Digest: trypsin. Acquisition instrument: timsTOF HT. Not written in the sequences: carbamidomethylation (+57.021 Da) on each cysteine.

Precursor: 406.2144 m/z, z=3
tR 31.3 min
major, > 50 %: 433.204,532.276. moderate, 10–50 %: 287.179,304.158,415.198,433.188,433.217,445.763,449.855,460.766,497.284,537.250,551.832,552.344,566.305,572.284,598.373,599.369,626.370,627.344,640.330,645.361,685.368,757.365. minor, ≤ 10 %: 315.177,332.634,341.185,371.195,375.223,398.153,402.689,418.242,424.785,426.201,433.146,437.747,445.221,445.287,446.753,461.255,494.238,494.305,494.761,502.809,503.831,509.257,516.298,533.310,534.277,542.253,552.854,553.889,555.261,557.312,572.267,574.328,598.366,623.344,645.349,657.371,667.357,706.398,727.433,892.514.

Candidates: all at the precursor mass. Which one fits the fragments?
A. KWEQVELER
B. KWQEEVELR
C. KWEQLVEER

C = KWEQLVEER.

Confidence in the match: very high, 99%
Labelled peaks: 304.158 y2+, 315.177 b2+, 371.195 internal EQL, 415.198 y3-H2O+, 433.204 y3+, 532.276 y4+, 555.261 b4-NH3+, 572.284 b4+, 627.344 y5-H2O+, 645.361 y5+, 657.371 a5+, 667.357 b5-H2O+, 685.368 b5+